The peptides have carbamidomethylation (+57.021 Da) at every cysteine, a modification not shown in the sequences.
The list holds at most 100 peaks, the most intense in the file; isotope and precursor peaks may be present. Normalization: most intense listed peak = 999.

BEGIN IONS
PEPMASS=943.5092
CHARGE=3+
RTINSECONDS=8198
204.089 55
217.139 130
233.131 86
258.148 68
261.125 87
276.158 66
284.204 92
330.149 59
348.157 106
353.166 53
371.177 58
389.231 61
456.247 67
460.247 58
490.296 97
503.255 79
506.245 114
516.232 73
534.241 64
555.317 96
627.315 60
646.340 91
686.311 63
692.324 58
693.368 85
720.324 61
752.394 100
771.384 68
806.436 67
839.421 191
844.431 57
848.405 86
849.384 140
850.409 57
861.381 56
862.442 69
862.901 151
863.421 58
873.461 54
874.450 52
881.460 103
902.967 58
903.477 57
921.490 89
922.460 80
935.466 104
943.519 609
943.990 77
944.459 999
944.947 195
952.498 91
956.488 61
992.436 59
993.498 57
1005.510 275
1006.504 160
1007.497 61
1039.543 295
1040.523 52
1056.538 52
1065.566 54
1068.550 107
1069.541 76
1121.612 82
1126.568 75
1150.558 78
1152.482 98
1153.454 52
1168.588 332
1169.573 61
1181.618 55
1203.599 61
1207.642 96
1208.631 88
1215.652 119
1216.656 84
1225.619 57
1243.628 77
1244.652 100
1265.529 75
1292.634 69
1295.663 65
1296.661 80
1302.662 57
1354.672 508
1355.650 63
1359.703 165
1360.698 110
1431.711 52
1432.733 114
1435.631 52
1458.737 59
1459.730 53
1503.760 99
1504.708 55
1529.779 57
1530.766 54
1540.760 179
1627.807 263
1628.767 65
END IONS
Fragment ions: 771.384 y(5), 1005.510 y(7) +PH, 503.255 y(7)(2+), 1215.652 y(9) +PI, 1302.662 y(10) +S, 1359.703 y(11) +G, 1458.737 y(12) +V, 1529.779 y(13) +A, 1121.612 y(19)(2+), 806.436 y(14)-NH3(2+), 1056.538 y(18)-NH3(2+), 217.139 a(2), 1006.504 y(7)+i, 1216.656 y(9)+i, 1360.698 y(11)+i, 1459.730 y(12)+i
Possible sequences:
1. LMPGSTLVLQCVAVGSPIPHYQWFK (90%)
PTMs: only the fixed ones
Precursor mass error: +17.8 ppm
Backbone bonds with an ion: 8 of 24

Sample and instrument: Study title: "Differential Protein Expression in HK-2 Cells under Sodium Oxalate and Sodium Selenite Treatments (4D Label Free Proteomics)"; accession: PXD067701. The sample originates from Homo sapiens. Sample details: strain: HK-2; material: cells; treatment: sodium oxalate. Enzyme used for proteolysis: trypsin. Recorded with HCD fragmentation (instrument: Q Exactive).